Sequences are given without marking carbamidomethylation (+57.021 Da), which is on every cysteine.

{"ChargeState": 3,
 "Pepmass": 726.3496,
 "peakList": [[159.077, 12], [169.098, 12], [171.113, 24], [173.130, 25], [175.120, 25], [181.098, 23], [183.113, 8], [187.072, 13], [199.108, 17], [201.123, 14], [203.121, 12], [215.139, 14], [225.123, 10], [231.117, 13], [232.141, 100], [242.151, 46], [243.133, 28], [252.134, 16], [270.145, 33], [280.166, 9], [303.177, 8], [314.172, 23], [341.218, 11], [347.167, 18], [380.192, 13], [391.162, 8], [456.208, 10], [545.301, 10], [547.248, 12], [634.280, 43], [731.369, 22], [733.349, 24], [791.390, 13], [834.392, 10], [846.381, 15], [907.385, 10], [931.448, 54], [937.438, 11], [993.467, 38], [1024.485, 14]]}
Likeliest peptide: LSSIQFDPATGEPTVSAEN[Deamidated]GR
Est. probability: 99%
Modified residues: deamidation on N19 | Elemental formula: C92H145N25O36 | Matched intensity: 66% | Bond coverage: 10 of 20 | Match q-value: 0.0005 | Protein: Pyrroloquinoline quinone-dependent pyranose dehydrogenase beta-propeller domain-containing protein (SMACR_09305, A0A8S8ZWW0) | Species: Sordaria macrospora | Observed mass: 2176.027 Da
Fragment annotation: 159.077 -> internal TG, 169.098 -> internal PA, 171.113 -> internal PT-CO, 173.130 -> a2, 175.120 -> y1, 181.098 -> internal PT-H2O, 183.113 -> b2-H2O, 187.072 -> internal GE, 199.108 -> internal PT, 201.123 -> b2, 232.141 -> y2, 242.151 -> internal IQ, 270.145 -> b3-H2O, 347.167 -> y3, 391.162 -> internal QFD, 456.208 -> internal PATGE, 547.248 -> y5, 634.280 -> y6, 733.349 -> y7, 791.390 -> b7, 834.392 -> y8, 931.448 -> y9

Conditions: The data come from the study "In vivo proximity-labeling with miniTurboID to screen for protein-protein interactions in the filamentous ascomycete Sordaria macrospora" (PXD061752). Biological source: Sordaria macrospora. Recorded for this sample: material: mycelium, biotin affinity-enriched proteins; medium: Biomalt maize medium. The digesting enzyme was trypsin. Analysis was carried out on Q Exactive HF. Charge deconvolution was applied to those fragments whose charge was readable.